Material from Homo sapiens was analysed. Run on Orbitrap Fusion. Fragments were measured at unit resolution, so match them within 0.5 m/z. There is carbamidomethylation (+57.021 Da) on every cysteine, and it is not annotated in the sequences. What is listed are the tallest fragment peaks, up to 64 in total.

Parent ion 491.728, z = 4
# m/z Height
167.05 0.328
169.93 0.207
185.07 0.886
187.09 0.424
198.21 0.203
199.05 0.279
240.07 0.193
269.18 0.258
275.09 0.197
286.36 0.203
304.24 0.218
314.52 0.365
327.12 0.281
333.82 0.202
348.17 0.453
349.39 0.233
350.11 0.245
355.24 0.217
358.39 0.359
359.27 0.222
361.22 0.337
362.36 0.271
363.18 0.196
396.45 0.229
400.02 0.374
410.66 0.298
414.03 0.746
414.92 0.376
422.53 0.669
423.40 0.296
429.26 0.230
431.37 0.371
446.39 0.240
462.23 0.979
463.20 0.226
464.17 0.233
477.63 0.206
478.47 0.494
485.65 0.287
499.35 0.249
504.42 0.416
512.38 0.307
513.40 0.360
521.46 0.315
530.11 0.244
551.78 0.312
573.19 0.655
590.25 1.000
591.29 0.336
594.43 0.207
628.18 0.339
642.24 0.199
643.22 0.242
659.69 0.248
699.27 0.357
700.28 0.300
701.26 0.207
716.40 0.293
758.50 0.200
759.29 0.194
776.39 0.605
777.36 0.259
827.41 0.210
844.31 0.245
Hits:
  QLHHEAQQSEGEQNYR(+10), 99%
Chemical formula: C74[13C]6H120N24[15N]4O30; Calculated mass: 1962.8808 Da; Taxon: Homo sapiens
Ions assigned: 185.07 y1, 348.17 y2, 361.22 b3-18, 462.23 y3, 463.20 y3 iso1, 590.25 y4, 591.29 y4 iso1, 776.39 y6, 777.36 y6 iso1, 827.41 b7-17, 844.31 b7